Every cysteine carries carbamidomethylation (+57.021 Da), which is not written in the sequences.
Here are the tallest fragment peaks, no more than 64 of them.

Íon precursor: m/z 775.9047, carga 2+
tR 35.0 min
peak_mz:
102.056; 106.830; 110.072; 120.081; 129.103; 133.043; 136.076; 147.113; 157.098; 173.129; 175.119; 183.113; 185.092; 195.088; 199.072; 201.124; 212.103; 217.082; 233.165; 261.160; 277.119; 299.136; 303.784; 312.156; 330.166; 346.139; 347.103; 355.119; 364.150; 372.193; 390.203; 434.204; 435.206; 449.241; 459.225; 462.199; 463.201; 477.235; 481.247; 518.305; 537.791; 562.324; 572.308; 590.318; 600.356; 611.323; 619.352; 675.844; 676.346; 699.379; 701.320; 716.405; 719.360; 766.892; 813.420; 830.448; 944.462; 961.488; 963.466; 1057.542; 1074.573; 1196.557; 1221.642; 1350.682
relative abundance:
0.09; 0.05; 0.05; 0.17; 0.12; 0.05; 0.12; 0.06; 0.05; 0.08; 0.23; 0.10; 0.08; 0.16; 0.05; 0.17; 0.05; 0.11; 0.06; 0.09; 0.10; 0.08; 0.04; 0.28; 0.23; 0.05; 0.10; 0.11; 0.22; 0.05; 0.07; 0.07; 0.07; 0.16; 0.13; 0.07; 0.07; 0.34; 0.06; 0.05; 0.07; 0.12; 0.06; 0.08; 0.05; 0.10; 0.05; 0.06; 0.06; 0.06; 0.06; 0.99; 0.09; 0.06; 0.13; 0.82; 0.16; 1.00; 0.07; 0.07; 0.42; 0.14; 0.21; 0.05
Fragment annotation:
y1: 175.119
y4: 518.305
y5: 619.352
y6: 716.405
y7: 830.448
y8: 961.488
y8^2: 481.247
y9: 1074.573
y9^2: 537.791
y10: 1221.642
y10^2: 611.323
y11: 1350.682
y11^2: 675.844
y12^2: 719.360
b2: 201.124
b3: 330.166
b4: 477.235
b5: 590.318
y6-17: 699.379
y7-17: 813.420
y8-17: 944.462
y9-17: 1057.542
b2-18: 183.113
b3-18: 312.156
b4-18: 459.225
b5-18: 572.308
a2: 173.129
a4: 449.241
a5: 562.324
p-18^2: 766.892
int. SE-18: 199.072
int. NP: 212.103
int. SE: 217.082
int. FL-28: 233.165
int. FL: 261.160
int. EF: 277.119
int. SEF-18: 346.139
int. SEF: 364.150
int. EFL-18: 372.193
int. EFL: 390.203
imm(E): 102.056
imm(F): 120.081
y11^2+i: 676.346
Potential peptides:
* LSEFLMNPTTNKR (99%)
Molecular formula: C67H111N19O21S
Precursor mass error: +1.7 ppm
Bonds covered: 10 of 12
Protein: Oligomycin sensitivity conferral protein (LOC116305289, A0A6P8IVB4)

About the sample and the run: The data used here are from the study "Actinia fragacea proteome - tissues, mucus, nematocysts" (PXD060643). Source species: Actinia fragacea. Recorded for this sample: extract: SDT buffer protein extract, trypsin digest. Peptides were produced with trypsin as the protease. Note that the data were acquired on Q Exactive HF with HCD fragmentation.